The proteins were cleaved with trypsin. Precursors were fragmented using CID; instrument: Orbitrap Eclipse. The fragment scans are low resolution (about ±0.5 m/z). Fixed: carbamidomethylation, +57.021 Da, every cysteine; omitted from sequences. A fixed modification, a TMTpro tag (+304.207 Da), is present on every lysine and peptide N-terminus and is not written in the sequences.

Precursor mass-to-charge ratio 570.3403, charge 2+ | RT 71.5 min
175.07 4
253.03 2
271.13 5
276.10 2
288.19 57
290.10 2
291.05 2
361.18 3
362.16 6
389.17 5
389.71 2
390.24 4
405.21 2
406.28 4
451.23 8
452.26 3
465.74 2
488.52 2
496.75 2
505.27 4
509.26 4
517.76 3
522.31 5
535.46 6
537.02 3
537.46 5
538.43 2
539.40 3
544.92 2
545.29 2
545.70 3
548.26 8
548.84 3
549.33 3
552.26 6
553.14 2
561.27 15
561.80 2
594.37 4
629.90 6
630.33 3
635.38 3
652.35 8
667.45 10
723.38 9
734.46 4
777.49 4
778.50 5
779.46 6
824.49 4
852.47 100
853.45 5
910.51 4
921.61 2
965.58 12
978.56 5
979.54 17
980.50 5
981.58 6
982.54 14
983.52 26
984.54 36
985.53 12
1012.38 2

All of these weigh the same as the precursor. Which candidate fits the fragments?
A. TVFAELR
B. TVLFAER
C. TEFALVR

The answer is A.

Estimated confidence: 0.99
Ion assignments: 175.07 y1, 271.13 y2-NH3, 288.19 y2, 406.28 b1, 505.27 b2, 561.27 precursor-H2O^2+, 635.38 y5, 652.35 b3, 723.38 b4, 734.46 y6, 824.49 a5, 852.47 b5, 853.45 b5 M+1, 965.58 b6